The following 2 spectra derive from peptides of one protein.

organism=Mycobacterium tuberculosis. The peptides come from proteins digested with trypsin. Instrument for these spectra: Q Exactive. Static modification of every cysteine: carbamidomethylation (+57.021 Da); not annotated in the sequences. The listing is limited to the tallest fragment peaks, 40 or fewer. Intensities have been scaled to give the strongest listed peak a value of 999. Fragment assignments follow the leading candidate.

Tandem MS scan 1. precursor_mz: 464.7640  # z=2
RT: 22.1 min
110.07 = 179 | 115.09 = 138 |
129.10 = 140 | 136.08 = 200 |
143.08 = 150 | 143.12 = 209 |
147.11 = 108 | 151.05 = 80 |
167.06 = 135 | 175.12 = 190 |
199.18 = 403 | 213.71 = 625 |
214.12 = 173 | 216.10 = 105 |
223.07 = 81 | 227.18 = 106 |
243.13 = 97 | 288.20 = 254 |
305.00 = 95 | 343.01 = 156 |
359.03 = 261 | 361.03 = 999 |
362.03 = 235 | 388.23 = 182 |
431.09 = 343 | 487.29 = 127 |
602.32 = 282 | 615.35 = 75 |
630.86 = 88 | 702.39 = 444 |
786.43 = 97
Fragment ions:
- 175.12: y1 +R
- 288.20: y2 +L
- 602.32: y5 +QAD
- 143.08: b2 +AA
- 214.12: b3 +A
- 115.09: a2
Candidates, best first:
* AAAIQADLR, probability 0.99

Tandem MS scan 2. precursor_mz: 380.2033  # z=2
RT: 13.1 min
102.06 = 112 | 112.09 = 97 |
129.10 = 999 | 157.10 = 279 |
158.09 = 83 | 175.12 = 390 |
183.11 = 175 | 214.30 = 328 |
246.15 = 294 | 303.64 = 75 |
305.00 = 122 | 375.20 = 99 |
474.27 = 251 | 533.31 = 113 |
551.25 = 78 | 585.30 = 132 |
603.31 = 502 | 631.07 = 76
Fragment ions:
- 175.12: y1 +R
- 246.15: y2 +A
- 375.20: y3 +E
- 474.27: y4 +V
- 603.31: y5 +E
- 157.10: b2 +GV
- 585.30: b6
- 158.09: y1-NH3
- 129.10: a2
- 102.06: E immonium
- 112.09: R-NH3 immonium
Candidates, best first:
* GVEVEAR, probability 0.99

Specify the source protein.
Chromosome partition protein Smc (smc, P9WGF3).

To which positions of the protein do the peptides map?
AAAIQADLR (215-223), GVEVEAR (794-800).

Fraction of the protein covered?
16 of 1205 amino acid residues (1%).